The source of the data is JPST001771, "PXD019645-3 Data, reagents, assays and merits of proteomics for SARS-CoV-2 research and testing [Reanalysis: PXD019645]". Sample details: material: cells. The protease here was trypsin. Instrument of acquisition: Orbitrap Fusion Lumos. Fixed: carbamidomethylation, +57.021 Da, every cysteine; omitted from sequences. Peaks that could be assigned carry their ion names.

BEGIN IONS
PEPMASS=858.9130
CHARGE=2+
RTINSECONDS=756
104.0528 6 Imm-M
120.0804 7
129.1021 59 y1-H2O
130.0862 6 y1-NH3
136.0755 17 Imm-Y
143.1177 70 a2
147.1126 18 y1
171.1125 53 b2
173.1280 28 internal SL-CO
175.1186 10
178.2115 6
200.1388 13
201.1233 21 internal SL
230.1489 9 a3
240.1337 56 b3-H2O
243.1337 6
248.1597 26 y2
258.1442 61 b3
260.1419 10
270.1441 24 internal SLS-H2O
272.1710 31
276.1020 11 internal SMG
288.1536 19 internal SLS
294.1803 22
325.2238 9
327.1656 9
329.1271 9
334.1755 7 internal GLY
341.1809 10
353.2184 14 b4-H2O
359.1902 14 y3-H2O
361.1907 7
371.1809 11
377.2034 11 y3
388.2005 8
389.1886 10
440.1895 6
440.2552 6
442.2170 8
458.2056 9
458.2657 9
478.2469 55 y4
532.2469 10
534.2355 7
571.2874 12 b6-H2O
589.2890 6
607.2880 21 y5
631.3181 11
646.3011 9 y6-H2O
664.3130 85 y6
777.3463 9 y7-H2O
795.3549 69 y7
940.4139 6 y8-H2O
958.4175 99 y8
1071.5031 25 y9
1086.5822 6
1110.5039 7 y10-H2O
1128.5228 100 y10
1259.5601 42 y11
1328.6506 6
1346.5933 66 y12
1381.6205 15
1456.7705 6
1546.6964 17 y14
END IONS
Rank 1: AVSLSMGLYMGETETK
Match confidence: 0.99
Alternative assignments: none
Modifications: none
Mass error: +0.3 ppm
Backbone bonds with an ion: 14 of 15
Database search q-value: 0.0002
Neutral mass: 1715.811 Da
Order not shown by the fragments: A1-V2